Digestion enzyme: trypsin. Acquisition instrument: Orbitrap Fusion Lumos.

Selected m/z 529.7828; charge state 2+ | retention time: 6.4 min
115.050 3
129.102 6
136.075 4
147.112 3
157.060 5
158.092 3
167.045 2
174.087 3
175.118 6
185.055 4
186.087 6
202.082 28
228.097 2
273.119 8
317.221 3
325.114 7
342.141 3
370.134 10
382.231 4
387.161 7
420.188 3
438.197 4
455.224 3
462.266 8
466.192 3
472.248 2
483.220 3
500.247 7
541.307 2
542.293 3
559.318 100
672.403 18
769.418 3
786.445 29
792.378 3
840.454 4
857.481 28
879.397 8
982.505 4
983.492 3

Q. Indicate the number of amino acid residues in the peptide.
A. Its length is 10 residues.

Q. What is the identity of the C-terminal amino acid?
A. R = arginine.

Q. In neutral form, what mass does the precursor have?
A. Mass (neutral) 1057.551 Da, computed as (m/z − 1.00728) × 2.

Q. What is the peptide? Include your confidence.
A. SNANLPSSLR
Probability correct: 99%

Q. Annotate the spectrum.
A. 158.09 y1-17 | 174.09 a2 | 175.12 y1 | 185.06 b2-17 | 186.09 int(NA) | 202.08 b2 | 273.12 b3 | 370.13 b4-17 | 387.16 b4 | 462.27 y4 | 472.25 a5 | 483.22 b5-17 | 500.25 b5 | 541.31 y5-18 | 542.29 y5-17 | 559.32 y5 | 672.40 y6 | 769.42 y7-17 | 786.45 y7 | 840.45 y8-17 | 857.48 y8

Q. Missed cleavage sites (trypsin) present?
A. Zero.